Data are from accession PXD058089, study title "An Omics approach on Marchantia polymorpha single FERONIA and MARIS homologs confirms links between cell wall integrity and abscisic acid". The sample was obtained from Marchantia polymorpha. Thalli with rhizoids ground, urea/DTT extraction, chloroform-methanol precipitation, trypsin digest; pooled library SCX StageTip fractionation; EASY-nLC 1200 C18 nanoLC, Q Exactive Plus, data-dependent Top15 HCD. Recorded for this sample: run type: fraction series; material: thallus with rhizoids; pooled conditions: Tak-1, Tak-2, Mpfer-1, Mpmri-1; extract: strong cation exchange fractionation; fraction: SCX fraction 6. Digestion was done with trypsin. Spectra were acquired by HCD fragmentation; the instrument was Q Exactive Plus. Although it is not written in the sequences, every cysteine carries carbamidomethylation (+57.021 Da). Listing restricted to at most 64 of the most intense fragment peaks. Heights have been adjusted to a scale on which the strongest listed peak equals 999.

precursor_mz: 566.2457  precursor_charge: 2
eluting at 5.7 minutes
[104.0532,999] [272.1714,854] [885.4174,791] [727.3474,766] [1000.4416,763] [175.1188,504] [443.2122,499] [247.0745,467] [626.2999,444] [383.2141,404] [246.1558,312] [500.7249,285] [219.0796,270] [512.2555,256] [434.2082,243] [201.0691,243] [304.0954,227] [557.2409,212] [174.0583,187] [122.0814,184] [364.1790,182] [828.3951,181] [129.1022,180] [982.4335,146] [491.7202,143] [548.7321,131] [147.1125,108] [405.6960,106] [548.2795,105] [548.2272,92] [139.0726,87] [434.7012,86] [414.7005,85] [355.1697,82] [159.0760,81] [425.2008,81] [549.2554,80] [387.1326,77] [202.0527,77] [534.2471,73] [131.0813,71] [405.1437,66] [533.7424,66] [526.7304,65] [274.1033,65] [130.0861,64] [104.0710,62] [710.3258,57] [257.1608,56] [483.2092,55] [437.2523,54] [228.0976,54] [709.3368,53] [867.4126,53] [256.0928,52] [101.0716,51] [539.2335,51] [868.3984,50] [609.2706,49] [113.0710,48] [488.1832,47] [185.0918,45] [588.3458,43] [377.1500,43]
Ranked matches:
#1 MDGTTNEHAR: 0.99
Mods: none; Theoretical neutral mass: 1130.4775 Da; Bonds covered: 9 of 9; Stretches of unproven order: none
Identified fragments: y1 +R (175.1188), y2 +A (246.1558), y3 +H (383.2141), y4 +E (512.2555), y5 +N (626.2999), y6 +T (727.3474), y6^2 (364.1790), y7 +T (828.3951), y7^2 (414.7005), y8 +G (885.4174), y8^2 (443.2122), y9 +D (1000.4416), y9^2 (500.7249), b2 +MD (247.0745), b3 +G (304.0954), b4 +T (405.1437), y5-NH3 (609.2706), y6-H2O (709.3368), y6-NH3 (710.3258), y6-H2O^2 (355.1697), y7-H2O^2 (405.6960), y8-H2O (867.4126), y8-H2O^2 (434.2082), y8-NH3^2 (434.7012), y9-H2O (982.4335), y9-H2O^2 (491.7202), b4-H2O (387.1326), b5-H2O (488.1832), a2 (219.0796), a4 (377.1500), precursor-H2O^2 (557.2409), internal GT-CO (131.0813), internal GT (159.0760), internal DGT-H2O (256.0928), internal DGT (274.1033), immonium M (104.0532)